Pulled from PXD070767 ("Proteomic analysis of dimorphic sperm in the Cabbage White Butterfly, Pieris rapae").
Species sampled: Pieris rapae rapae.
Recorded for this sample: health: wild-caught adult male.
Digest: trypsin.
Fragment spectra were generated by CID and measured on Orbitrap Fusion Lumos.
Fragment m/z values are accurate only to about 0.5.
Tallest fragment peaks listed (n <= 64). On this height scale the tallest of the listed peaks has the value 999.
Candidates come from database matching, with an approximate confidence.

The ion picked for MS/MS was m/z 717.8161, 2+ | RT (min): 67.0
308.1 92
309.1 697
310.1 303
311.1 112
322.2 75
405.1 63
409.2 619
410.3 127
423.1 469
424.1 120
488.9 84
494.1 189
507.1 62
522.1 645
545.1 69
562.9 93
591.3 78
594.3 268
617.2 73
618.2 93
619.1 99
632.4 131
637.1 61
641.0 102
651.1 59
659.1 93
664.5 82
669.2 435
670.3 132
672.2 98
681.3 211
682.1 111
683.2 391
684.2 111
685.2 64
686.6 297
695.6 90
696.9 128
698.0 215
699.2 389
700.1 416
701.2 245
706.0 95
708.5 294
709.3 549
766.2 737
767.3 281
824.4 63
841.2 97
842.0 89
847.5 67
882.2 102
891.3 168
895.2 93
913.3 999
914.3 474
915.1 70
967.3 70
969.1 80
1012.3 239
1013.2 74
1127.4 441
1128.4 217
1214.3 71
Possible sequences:
- (cam)-YSDVFGDGNTFR	80%
- none of these	20%
Neutral mass: 1433.618 Da
Fragment ions:
- y2, 322.2
- y3, 423.1
- y5, 594.3
- y6, 709.3
- y7, 766.2
- y8, 913.3
- y10, 1127.4
- b2, 308.1
- b4, 522.1
- b5, 669.2
- b7, 841.2
- b5-H2O, 651.1
- a4, 494.1
- b9 or y9, 1012.3
- y3 13C, 424.1
- b5 13C, 670.3
- y7 13C, 767.3
- y8 13C, 914.3
- y10 13C, 1128.4